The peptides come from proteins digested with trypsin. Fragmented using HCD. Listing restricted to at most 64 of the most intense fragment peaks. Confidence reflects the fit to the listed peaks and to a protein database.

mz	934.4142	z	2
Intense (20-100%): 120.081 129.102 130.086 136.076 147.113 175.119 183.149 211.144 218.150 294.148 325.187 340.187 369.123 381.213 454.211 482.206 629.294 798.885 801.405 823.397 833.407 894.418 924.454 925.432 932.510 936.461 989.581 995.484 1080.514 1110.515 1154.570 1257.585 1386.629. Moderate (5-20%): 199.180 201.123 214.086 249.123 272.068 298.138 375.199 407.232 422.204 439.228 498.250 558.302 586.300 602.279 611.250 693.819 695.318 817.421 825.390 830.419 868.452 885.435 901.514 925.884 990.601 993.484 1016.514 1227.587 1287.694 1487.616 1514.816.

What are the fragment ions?
120.08 is immonium F | 129.10 is y1-H2O+ | 130.09 is y1-NH3+ | 136.08 is immonium Y | 147.11 is y1+ | 183.15 is int PI-CO | 201.12 is y2-NH3+ | 211.14 is int PI | 218.15 is y2+ | 272.07 is b2+ | 340.19 is int PIE | 369.12 is b3+ | 381.21 is y3+ | 454.21 is y8-NH3++ | 482.21 is b4+ | 498.25 is y9++ | 602.28 is int PIEFD | 611.25 is b5+ | 629.29 is y11++ | 693.82 is y12++ | 798.89 is y14++ | 823.40 is y7+ | 924.45 is y8+ | 995.48 is y9+ | 1110.52 is y10+ | 1257.59 is y11+ | 1386.63 is y12+ | 1487.62 is b13+

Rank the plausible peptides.
C(+57.02)Q(-17.03)PIEFDATGNRDYAK
ID confidence: probable

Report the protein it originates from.
Integrin alpha-V (ITGAV, P06756), residues 97 to 112.

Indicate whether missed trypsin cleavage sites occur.
Number missed: 1, directly after R12.

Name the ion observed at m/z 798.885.
The peak at m/z 798.885 belongs to y14++, i.e. the last 14 residues (PIEFDATGNRDYAK), charge 2+.

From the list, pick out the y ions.
y1, y2, y3, y7, y8, y9, y10, y11, y12 and y14.